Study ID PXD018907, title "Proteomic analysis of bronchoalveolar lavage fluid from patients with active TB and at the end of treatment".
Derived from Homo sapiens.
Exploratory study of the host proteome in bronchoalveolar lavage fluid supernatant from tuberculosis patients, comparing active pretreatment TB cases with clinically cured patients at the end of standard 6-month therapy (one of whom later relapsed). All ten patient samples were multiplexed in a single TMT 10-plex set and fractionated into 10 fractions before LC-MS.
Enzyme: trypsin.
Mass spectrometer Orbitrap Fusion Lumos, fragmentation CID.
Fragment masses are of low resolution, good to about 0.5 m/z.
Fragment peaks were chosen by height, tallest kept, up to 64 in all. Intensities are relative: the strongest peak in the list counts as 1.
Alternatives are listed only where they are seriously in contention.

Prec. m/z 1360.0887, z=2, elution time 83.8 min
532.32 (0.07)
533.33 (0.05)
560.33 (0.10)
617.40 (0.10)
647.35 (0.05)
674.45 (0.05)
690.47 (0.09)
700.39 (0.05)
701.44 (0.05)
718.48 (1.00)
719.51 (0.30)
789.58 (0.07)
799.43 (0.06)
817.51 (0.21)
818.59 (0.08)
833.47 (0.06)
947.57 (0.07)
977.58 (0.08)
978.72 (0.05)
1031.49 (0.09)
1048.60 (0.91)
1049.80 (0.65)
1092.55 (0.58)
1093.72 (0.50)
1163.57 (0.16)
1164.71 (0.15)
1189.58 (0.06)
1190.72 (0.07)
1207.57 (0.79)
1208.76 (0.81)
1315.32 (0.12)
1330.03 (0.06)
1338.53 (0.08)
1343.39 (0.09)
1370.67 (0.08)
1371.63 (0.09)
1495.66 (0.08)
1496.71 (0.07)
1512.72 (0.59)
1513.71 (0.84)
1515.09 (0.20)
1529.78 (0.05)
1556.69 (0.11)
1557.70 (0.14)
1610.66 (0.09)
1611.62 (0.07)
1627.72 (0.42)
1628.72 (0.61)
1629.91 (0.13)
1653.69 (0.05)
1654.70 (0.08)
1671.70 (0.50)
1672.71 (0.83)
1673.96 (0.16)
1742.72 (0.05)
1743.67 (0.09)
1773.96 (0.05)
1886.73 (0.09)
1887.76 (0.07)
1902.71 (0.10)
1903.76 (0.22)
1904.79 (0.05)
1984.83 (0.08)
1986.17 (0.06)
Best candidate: (+229.16)-GSWGTVC(+57.02)DDYWDTNDANVVC(+57.02)R
Confidence: 99%
Alternative assignments: none in contention
Modified residues: a TMT 6/10/11-plex tag on the N-terminus, carbamidomethylation on C7 and carbamidomethylation on C20 | Theoretical neutral mass: 2718.1642 Da | Precursor error: -0.5 ppm | Neutral mass: 2718.163 Da | Order not fixed by the main ion series: G1-W3, T5-V6, D15-A16, V18-R21
Peak assignments: a(3) = 532.32, y(4) = 533.33, b(3) = 560.33, b(4) = 617.40, y(5) = 647.35, a(5) = 690.47, b(5) or y(6) = 718.48, a(6) = 789.58, b(6)-H2O = 799.43, b(6) = 817.51, b(6) 13C = 818.59, y(7) = 833.47, y(8) = 947.57, b(7) = 977.58, b(7) 13C = 978.72, y(9)-NH3 = 1031.49, y(9) = 1048.60, y(9) 13C = 1049.80, b(8) = 1092.55, b(8) 13C = 1093.72, y(10) = 1163.57, y(10) 13C = 1164.71, b(9)-H2O = 1189.58, b(9) = 1207.57, b(10) = 1370.67, b(10) 13C = 1371.63, y(12)-NH3 = 1495.66, y(12)-NH3 13C = 1496.71, y(12) = 1512.72, b(11) = 1556.69, y(13)-NH3 = 1610.66, y(13)-NH3 13C = 1611.62, y(13) = 1627.72, b(12)-H2O = 1653.69, b(12)-NH3 = 1654.70, b(12) = 1671.70, y(14) = 1742.72, b(14) = 1886.73, b(14) 13C = 1887.76, y(15) = 1902.71